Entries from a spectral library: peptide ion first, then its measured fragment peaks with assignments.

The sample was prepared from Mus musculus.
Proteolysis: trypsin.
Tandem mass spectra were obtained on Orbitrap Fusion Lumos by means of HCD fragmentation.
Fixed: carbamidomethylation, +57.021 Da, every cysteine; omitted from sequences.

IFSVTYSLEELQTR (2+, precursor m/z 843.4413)
120.0802/17% [F immonium]
136.0753/4% [Y immonium]
159.1125/5%
171.1122/5%
175.1185/8% [y1]
217.1369/6%
233.1647/32% [a2]
235.1077/6% [internal FS]
237.1239/4%
261.1597/23% [b2]
270.1807/10%
276.1662/5% [y2]
288.1571/6% [internal SVT]
316.1659/4%
330.1816/30% [b3-H2O]
348.1927/17% [b3]
401.2535/4%
404.2265/7% [y3]
417.2145/8%
429.2465/5% [b4-H2O]
517.3109/12% [y4]
646.3536/17% [y5]
775.3979/26% [y6]
888.4794/25% [y7]
957.5004/4% [y8-H2O]
975.5120/70% [y8]
1016.9715/4%
1042.0629/10%
1120.5685/4% [y9-H2O]
1138.5735/65% [y9]
1142.1090/4%
1142.6261/4%
1195.5729/6%
1221.6143/6% [y10-H2O]
1239.6199/100% [y10]
1240.6454/5%
1338.6891/20% [y11]
1407.7072/5% [y12-H2O]
1425.7181/63% [y12]
1572.7826/7% [y13]
Estimated confidence: near certain

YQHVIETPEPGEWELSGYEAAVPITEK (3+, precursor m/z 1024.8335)
130.0644/6%
136.0758/16% [Y immonium]
147.1123/8% [y1]
155.0816/7% [internal PG]
159.0912/20% [W immonium]
183.1478/8%
227.1018/11% [internal PE]
237.1358/7% [y4-NH3^2+]
284.1262/24% [internal EPG]
312.1876/8%
316.1338/10%
377.2049/26% [y3]
423.2296/7%
429.1888/25% [b3]
430.1987/8%
442.2196/6%
470.2068/7% [internal PGEW]
528.2549/22% [b4]
546.2477/7%
579.2364/7%
587.3411/100% [y5]
599.2493/9% [internal PGEWE]
641.3411/14% [b5]
686.4027/7% [y6]
687.4211/7%
770.3739/14% [b6]
771.3895/7%
828.4882/11% [y8]
853.3963/8%
854.4235/7%
871.4213/18% [b7]
872.3996/7%
957.5389/8% [y9]
1074.4548/10%
1097.5251/12% [b9]
1098.5205/14% [b9 iso1]
1264.6166/7% [y23-NH3^2+]
1265.6503/9%
1380.6613/9% [b12]
1381.5980/9%
Estimated confidence: near certain

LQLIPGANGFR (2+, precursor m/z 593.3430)
120.0805/3% [F immonium]
131.1176/6%
175.1190/2% [y1]
199.1808/1%
208.0970/1%
214.1555/2% [a2]
225.1237/5% [b2-NH3]
242.1506/49% [b2]
262.1201/1%
288.1359/1%
310.2137/1%
333.1594/2%
337.2245/1% [b3-H2O]
338.2092/2% [b3-NH3]
340.1634/1% [internal PGAN]
355.2355/29% [b3]
359.6873/4% [y7^2+]
418.2455/1%
440.3253/2%
452.2352/1%
621.3123/3% [y6]
658.3311/2%
684.3239/1%
700.3588/2%
701.3398/6% [y7-NH3]
718.3657/100% [y7]
739.9117/2%
831.4488/14% [y8]
832.9470/1%
944.5329/28% [y9]
945.5222/1%
1055.5629/1% [y10-NH3]
Estimated confidence: near certain

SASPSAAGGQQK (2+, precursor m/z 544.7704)
129.1018/38% [y1-H2O]
130.0868/19% [y1-NH3]
131.0809/20% [a2]
147.1128/42% [y1]
157.0981/14%
158.1347/12%
159.0741/15% [b2]
201.1229/23%
226.1568/16%
244.1655/100%
300.1906/23%
301.1874/84%
314.2069/15%
416.2223/16%
422.2229/45% [y9^2+]
498.1368/16%
517.2693/23% [y5]
527.2479/74%
535.7507/33%
588.3080/41% [y6]
659.3461/21% [y7]
743.2758/35%
744.2840/83%
746.3920/30% [y8]
843.4419/42% [y9]
844.3414/24%
845.3305/57%
Estimated confidence: near certain